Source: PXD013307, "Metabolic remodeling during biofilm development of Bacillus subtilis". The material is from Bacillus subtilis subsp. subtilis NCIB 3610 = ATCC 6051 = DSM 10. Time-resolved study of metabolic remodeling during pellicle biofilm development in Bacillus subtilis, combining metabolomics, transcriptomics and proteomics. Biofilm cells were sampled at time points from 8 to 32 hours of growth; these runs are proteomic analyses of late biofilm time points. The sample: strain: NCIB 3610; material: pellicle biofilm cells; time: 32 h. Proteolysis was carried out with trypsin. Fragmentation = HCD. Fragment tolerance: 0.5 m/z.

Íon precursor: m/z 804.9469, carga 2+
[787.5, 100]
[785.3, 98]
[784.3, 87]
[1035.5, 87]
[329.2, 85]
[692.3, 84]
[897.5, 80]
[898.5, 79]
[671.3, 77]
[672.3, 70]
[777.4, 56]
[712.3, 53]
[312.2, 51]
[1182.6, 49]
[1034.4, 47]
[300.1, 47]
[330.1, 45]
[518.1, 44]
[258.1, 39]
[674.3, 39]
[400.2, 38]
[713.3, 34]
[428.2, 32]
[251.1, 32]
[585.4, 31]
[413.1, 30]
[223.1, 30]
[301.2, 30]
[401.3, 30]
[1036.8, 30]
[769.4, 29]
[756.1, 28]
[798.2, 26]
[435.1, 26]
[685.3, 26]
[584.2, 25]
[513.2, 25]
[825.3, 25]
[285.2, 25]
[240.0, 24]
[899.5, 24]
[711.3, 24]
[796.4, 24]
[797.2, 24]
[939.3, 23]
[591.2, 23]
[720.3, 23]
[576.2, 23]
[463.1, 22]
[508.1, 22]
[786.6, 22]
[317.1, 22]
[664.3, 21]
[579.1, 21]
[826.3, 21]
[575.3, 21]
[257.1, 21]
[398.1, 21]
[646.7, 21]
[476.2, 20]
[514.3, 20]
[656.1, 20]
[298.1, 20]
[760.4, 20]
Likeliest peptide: VAEQFHLLSALAPGR (high, 99%)
Mods: none; Error: +0.5 ppm; Explained intensity: 31%; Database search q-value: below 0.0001; Protein: N-acetyl-S-alkylcysteine monooxygenase (cmoO, O34846); Observed mass: 1607.879 Da
What each peak is: 329.2 y3 +PGR, 400.2 y4 +A, 513.2 y5 +L, 584.2 y6 +A, 671.3 y7 +S, 784.3 y8 +L, 897.5 y9 +L, 1034.4 y10 +H, 518.1 y10²⁺, 591.2 y11²⁺ +F, 300.1 b3 +VAE, 428.2 b4 +Q, 575.3 b5 +F, 712.3 b6 +H, 825.3 b7 +L, 413.1 b7²⁺